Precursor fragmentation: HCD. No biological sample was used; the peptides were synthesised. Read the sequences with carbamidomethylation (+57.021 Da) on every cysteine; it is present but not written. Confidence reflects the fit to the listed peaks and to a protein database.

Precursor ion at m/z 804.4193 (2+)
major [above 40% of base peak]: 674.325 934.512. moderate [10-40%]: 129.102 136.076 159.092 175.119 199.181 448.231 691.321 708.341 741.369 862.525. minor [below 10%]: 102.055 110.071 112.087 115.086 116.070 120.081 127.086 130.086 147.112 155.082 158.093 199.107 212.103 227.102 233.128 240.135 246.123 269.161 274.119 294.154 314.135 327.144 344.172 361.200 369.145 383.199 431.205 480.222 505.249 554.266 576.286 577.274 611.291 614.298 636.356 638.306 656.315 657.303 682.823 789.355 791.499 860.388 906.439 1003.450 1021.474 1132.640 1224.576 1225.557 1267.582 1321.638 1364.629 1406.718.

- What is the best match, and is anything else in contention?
  - LLPGGPGRADPESWR (very strong)

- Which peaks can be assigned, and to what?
  102.055 imm E, 112.087 imm R-NH3, 127.086 int PG-CO, 155.082 int PG, 158.093 y1-NH3, 159.092 imm W, 175.119 y1, 199.107 int PE-CO, 199.181 a2, 212.103 int PGG, 227.102 int PE, 246.123 int SW-CO, 274.119 int SW, 314.135 int PES, 344.172 y2-NH3, 361.200 y2, 431.205 y3-NH3, 448.231 y3, 577.274 y4, 614.298 y11++, 656.315 y5-H2O, 657.303 y5-NH3, 674.325 y5, 682.823 y13-NH3++, 789.355 y6, 860.388 y7, 934.512 b10, 1267.582 y12-NH3, 1364.629 y13-NH3

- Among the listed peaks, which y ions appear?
  y1, y2, y3, y4, y5, y6, y7 and y11.